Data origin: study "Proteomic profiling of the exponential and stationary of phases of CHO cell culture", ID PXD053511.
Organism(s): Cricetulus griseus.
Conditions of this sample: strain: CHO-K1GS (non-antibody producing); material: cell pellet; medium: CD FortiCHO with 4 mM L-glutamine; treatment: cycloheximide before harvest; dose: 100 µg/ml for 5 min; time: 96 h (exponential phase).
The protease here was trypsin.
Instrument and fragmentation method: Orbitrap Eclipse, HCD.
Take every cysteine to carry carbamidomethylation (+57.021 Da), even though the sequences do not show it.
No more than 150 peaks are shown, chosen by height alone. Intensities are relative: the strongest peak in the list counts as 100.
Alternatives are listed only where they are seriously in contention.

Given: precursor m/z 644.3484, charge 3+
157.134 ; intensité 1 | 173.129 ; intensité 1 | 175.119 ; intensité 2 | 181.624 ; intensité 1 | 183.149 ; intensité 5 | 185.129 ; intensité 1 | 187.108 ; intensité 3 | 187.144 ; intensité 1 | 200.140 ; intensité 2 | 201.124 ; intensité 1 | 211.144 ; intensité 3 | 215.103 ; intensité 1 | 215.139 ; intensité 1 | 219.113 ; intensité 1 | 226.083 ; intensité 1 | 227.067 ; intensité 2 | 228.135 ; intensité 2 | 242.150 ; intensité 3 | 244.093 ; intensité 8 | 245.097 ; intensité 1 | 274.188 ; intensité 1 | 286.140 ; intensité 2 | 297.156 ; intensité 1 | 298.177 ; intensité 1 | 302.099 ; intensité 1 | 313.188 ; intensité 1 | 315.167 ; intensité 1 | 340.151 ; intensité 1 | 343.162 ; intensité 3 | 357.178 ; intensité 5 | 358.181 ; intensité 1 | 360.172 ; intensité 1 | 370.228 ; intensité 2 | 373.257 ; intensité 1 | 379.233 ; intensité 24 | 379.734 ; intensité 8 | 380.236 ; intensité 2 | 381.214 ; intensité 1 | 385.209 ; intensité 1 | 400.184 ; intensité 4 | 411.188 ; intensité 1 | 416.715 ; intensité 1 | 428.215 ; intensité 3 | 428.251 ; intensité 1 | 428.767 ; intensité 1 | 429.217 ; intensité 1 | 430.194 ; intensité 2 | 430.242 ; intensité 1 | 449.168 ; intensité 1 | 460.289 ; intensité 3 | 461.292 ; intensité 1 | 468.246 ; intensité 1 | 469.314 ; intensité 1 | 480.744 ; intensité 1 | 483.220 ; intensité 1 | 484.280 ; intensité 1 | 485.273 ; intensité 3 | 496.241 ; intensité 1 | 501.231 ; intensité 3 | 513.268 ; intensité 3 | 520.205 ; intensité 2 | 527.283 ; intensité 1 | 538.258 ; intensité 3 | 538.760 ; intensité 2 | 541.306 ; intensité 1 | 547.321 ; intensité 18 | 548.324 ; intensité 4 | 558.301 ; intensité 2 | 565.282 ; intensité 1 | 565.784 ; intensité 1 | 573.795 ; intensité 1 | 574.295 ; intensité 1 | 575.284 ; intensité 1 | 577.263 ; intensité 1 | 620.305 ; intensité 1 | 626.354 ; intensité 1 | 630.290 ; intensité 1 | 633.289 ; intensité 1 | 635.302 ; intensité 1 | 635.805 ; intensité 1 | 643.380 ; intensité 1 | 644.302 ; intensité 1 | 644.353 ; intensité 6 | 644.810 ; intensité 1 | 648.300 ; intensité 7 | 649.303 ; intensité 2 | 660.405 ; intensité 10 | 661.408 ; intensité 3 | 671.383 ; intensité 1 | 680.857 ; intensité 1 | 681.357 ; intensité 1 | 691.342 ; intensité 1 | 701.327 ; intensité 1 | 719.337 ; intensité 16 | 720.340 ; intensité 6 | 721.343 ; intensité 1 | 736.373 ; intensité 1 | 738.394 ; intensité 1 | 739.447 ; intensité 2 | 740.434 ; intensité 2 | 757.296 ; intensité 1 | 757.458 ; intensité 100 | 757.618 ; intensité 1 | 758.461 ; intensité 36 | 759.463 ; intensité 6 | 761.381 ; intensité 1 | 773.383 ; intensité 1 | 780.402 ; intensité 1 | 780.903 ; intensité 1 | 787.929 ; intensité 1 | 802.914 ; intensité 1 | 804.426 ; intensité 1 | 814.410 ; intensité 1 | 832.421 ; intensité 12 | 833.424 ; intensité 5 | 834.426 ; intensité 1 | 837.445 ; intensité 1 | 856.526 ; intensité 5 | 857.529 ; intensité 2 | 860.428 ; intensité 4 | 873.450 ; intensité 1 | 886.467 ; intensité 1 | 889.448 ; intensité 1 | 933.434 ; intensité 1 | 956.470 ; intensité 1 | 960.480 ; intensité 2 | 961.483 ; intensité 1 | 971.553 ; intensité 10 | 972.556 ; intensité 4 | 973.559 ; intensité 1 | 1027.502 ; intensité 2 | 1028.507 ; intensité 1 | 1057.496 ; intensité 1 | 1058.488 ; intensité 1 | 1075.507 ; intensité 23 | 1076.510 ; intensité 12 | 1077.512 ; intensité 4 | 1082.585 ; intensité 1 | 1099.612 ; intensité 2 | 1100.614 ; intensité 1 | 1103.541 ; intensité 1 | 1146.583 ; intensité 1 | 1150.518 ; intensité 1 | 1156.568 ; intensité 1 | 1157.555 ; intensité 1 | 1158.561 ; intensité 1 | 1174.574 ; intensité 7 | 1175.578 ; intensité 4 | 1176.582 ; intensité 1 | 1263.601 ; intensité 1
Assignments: 175.119 = y1, 274.188 = y2, 373.257 = y3, 460.289 = y4, 547.321 = y5, 660.405 = y6, 757.458 = y7, 379.233 = y7^2, 856.526 = y8, 428.767 = y8^2, 971.553 = y9, 1099.612 = y10, 200.140 = b2, 315.167 = b3, 430.194 = b4, 501.231 = b5, 648.300 = b6, 719.337 = b7, 360.172 = b7^2, 832.421 = b8, 416.715 = b8^2, 960.480 = b9, 480.744 = b9^2, 1075.507 = b10, 538.258 = b10^2, 1174.574 = b11, 736.373 = b14^2, 739.447 = y7-H2O, 740.434 = y7-NH3, 370.228 = y7-H2O^2, 1082.585 = y10-NH3, 541.306 = y10-H2O^2, 297.156 = b3-H2O, 483.220 = b5-H2O, 630.290 = b6-H2O, 701.327 = b7-H2O, 814.410 = b8-H2O, 1057.496 = b10-H2O, 1058.488 = b10-NH3, 1156.568 = b11-H2O, 1157.555 = b11-NH3, 620.305 = a6, 691.342 = a7, 804.426 = a8, 1146.583 = a11, 157.134 = internal AL-CO, 173.129 = internal LS-CO, 183.149 = internal PL-CO, 185.129 = internal AL, 187.108 = internal SV, 201.124 = internal LS, 211.144 = internal PL, 215.103 = internal DV, 219.113 = internal AF, 242.150 = internal LQ, 244.093 = internal QD, 298.177 = internal PLS, 302.099 = internal DDA, 313.188 = internal ALQ, 343.162 = internal QDV, 357.178 = internal LQD, 385.209 = internal PLSS, 428.215 = internal ALQD, 449.168 = internal DDAF, 484.280 = internal PLSSV, 245.097 = internal QD isotope, 358.181 = internal LQD isotope, 379.734 = y7^2 isotope, 380.236 = y7^2 2nd isotope, 429.217 = internal ALQD isotope, 461.292 = y4 isotope, 538.760 = b10^2 isotope, 548.324 = y5 isotope, 649.303 = b6 isotope, 661.408 = y6 isotope, 720.340 = b7 isotope, 721.343 = b7 2nd isotope, 758.461 = y7 isotope, 759.463 = y7 2nd isotope, 833.424 = b8 isotope, 834.426 = b8 2nd isotope, 857.529 = y8 isotope, 961.483 = b9 isotope, 972.556 = y9 isotope, 973.559 = y9 2nd isotope, 1076.510 = b10 isotope, 1077.512 = b10 2nd isotope, 1100.614 = y10 isotope, 1158.561 = b11-NH3 isotope, 1175.578 = b11 isotope, 1176.582 = b11 2nd isotope
Assignment: AKDDAFALQDVPLSSVVR
Confidence: high
Elemental formula: C85H139N23O28
Monoisotopic mass: 1930.0160 Da
Share of listed intensity explained: 86%
Backbone bonds with an ion: 16 of 17
Protein match: Large ribosomal subunit protein uL11m (Mrpl11, G3I2H2)
Position in protein: 125-142
Measured neutral mass: 1930.023 Da
Probable co-eluting peptide: TLDSWRDEFLIQASPR/3 at m/z 645.33, with 215.139 = b2, 430.242 = y4, 558.301 = y5, 671.383 = y6, 1150.518 = b9, 1263.601 = b10